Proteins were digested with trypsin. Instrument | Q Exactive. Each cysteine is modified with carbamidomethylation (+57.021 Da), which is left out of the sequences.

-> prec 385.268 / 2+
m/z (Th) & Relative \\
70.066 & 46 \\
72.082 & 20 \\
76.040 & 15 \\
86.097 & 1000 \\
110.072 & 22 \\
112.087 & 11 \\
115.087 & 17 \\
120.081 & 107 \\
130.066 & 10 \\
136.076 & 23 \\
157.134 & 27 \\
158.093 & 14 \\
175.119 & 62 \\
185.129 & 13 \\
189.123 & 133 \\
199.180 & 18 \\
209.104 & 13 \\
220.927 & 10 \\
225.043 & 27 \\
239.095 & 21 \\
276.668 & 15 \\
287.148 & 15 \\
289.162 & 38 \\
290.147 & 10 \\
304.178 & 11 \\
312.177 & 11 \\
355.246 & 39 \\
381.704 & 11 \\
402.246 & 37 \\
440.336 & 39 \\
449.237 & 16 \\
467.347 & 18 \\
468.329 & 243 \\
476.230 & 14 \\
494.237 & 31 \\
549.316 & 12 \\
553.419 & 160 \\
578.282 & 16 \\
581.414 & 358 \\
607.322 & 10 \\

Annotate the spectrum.
76.040 [y1], 189.123 [y2], 355.246 [b3], 468.329 [b4], 581.414 [b5], 440.336 [a4], 553.419 [a5], 72.082 [V immonium], 86.097 [L/I immonium], 112.087 [R-NH3 immonium]

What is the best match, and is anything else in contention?
RVVILLG, 95%